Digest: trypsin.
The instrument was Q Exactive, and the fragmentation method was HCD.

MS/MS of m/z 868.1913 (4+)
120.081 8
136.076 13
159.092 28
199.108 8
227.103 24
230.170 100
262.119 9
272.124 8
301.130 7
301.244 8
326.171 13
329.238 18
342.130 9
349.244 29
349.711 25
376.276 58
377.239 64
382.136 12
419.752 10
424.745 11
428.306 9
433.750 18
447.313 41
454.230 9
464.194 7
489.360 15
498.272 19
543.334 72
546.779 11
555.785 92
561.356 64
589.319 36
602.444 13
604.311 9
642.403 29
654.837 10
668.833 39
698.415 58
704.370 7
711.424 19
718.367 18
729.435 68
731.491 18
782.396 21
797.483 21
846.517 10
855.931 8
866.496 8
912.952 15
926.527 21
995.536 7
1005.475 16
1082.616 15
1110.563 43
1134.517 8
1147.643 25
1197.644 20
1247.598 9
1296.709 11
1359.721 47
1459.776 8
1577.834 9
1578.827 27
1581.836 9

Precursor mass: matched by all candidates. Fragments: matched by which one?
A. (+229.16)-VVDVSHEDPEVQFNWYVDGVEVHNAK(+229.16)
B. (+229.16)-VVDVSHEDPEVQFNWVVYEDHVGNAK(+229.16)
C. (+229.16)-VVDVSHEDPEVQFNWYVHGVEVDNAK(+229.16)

A, sequence (+229.16)-VVDVSHEDPEVQFNWYVDGVEVHNAK(+229.16). Matched b and y ions stand at 28 for A, 21 for B and 23 for C.

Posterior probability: 99%
Identified fragments:
tag ion: 230.170
b8^2: 555.785
b3: 543.334
b5: 729.435
y3: 561.356
y1: 376.276
y4: 698.415
b8: 1110.563
y2: 447.313
b10^2: 668.833
b4: 642.403
imm W: 159.092
y4^2: 349.711
internal-PE: 227.103
y5: 797.483
y6: 926.527
b12^2: 782.396
y9: 1197.644
b5-H2O: 711.424
b7^2: 498.272
b1: 329.238
b6^2: 433.750
b11^2: 718.367
y8: 1082.616
b14^2: 912.952
imm Y: 136.076
internal-PEV: 326.171
internal-HED: 382.136
b6-H2O^2: 424.745
y10: 1296.709
b8-H2O^2: 546.779
internal-PEVQ: 454.230
b9^2: 604.311
internal-EDP: 342.130
b2: 428.306
internal-FN: 262.119
imm F: 120.081
y11: 1459.776
b6: 866.496
internal-PE-CO: 199.108
internal-VDG: 272.124
a1: 301.244
b13^2: 855.931
internal-NWY: 464.194
b7: 995.536
internal-NW: 301.130